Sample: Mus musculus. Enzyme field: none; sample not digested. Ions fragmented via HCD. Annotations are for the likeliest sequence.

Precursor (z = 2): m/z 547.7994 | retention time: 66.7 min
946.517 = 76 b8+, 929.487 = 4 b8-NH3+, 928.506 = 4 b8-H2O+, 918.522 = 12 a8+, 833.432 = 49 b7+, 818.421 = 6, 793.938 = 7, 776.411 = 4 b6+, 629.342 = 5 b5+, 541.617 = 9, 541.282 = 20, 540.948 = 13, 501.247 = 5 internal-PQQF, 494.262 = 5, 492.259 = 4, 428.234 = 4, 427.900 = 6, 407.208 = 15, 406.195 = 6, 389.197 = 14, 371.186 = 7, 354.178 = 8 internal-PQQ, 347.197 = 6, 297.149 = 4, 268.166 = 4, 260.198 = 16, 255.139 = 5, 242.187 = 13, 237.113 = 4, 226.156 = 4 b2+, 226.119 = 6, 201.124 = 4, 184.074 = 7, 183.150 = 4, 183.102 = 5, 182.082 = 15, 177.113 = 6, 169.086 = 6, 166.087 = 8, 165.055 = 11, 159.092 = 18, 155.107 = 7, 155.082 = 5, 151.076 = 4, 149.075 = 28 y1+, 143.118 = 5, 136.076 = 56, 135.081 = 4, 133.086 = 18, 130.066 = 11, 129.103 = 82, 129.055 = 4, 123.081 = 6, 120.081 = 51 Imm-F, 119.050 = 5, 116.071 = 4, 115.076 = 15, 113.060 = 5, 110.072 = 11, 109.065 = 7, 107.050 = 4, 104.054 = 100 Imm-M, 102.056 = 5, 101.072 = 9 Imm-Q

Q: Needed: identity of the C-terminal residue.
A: The residue is methionine (M).

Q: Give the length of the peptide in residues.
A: Length: 9 residues.

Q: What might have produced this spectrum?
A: KPQQFFGLM-(amid)
Match confidence: confident

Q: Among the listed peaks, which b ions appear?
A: b2, b5, b6, b7 and b8.

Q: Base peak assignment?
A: The ion observed at m/z 104.054 is Imm-M. It represents the immonium ion of methionine.

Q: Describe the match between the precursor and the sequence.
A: The calculated m/z is 547.7944, so the error is +9.1 ppm.

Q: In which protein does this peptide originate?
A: Protachykinin-1 (Tac1, P41539), residues 60 to 68.